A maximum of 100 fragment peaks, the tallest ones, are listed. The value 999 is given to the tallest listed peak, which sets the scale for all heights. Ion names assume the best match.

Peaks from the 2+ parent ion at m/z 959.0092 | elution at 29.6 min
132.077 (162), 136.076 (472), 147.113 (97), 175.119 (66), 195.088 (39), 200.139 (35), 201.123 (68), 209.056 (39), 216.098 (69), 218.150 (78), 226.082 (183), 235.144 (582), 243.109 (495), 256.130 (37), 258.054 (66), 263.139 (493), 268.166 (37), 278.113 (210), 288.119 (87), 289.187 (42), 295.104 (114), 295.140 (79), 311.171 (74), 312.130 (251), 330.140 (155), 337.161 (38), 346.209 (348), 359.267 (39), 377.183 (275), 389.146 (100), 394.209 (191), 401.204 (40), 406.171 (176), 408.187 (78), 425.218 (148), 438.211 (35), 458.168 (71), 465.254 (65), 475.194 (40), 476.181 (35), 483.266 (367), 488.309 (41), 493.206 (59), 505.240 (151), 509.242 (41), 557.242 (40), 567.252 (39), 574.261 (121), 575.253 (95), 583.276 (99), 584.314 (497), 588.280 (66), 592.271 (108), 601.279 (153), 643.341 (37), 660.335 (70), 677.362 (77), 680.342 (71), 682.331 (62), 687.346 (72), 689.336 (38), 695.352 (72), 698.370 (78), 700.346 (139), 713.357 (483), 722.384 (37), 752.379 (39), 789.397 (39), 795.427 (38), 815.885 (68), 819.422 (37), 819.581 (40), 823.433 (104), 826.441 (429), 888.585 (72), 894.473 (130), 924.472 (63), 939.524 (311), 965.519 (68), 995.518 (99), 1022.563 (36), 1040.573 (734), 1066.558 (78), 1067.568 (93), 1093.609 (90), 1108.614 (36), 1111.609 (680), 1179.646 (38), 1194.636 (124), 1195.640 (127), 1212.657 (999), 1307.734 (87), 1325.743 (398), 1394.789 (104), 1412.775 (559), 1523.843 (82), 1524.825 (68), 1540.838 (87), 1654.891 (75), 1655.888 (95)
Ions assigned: 147.11 y_1 +K; 218.15 y_2 +A; 289.19 y_3 +A; 346.21 y_4 +G; 483.27 y_5 +H; 584.31 y_6 +T; 713.36 y_7 +E; 826.44 y_8 +I; 939.52 y_9 +L; 1040.57 y_10 +T; 1111.61 y_11 +A; 1212.66 y_12 +T; 1325.74 y_13 +L; 1412.78 y_14 +S; 1540.84 y_15 +Q; 263.14 b_2 +VY; 377.18 b_3 +N; 505.24 b_4 +Q; 592.27 b_5 +S; 200.14 y_2-H2O; 201.12 y_2-NH3; 695.35 y_7-H2O; 1022.56 y_10-H2O; 1093.61 y_11-H2O; 1195.64 y_12-NH3; 1307.73 y_13-H2O; 819.42 y_16-NH3 2+; 574.26 b_5-H2O; 687.35 b_6-H2O; 235.14 a_2; 195.09 internal HG; 216.10 internal QS; 243.11 internal NQ; 278.11 internal YN; 312.13 internal NQS-H2O; 330.14 internal NQS; 337.16 internal HGAA; 406.17 internal YNQ; 493.21 internal YNQS; 136.08 imm Y
Best candidate: VYNQSLTATLIETHGAAK, 99%
Molecular formula: C84H137N23O28
Matched intensity: 70%
Backbone bonds with an ion: 16 of 17
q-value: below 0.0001
Precursor neutral mass: 1916.004 Da
Order taken from the database: V1-Y2

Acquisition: The peptides result from digestion with trypsin. Mass spectrometer: Q Exactive.